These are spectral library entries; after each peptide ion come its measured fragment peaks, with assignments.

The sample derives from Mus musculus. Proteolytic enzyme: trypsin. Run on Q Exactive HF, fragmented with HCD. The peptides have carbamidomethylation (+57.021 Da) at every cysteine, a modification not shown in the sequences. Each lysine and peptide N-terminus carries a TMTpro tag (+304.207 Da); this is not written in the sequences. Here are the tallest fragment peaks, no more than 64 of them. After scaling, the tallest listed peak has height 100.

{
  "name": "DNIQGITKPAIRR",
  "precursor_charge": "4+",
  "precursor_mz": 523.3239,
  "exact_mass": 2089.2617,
  "peaks": [[158.0926, 3, "y1-17"], [169.0975, 2, "internal PA"], [175.1192, 35, "y1"], [186.0874, 2, "internal QG"], [200.1397, 3], [212.4445, 14], [212.4519, 3], [212.4568, 3], [212.4792, 2], [212.4838, 4], [212.4884, 4], [212.4930, 3], [230.1705, 6], [292.6719, 3], [298.1881, 3, "y5-17^2"], [301.6774, 3], [305.2147, 15, "whole tag"], [306.7009, 8, "y5^2"], [388.2885, 11], [416.7279, 2], [420.2418, 30, "b1"], [438.2834, 10, "internal PAIR"], [456.2938, 8], [461.3052, 3], [498.3149, 2, "y4-17"], [506.2904, 16, "a2"], [516.2736, 3, "b2-18"], [516.3470, 4, "internal TK-18"], [533.2831, 6], [534.2850, 100, "b2"], [534.3558, 6, "internal TK"], [543.3597, 4], [552.3639, 6], [564.8638, 5, "y7-17^2"], [573.3774, 7, "y7^2"], [580.3786, 6], [595.3680, 13, "y5-17"], [612.3944, 13, "y5"], [619.3739, 13, "a3"], [638.7073, 2], [640.0469, 3], [645.3873, 6], [646.0555, 4], [647.3695, 19, "b3"], [649.9158, 9, "y9-17^2"], [658.4293, 20, "y9^2"], [683.9287, 3], [704.4637, 3, "internal GITK"], [705.4327, 3], [713.9460, 10, "y10-17^2"], [722.4593, 6, "y10^2"], [758.4649, 3], [775.4274, 4, "b4"], [832.4500, 10, "b5"], [876.9862, 3], [881.0063, 2], [885.4988, 3], [889.5191, 4], [891.5193, 4], [1101.7007, 2], [1141.7347, 3], [1144.7053, 2], [1161.7277, 3], [1271.7749, 2]]
}
Certainty: 0.99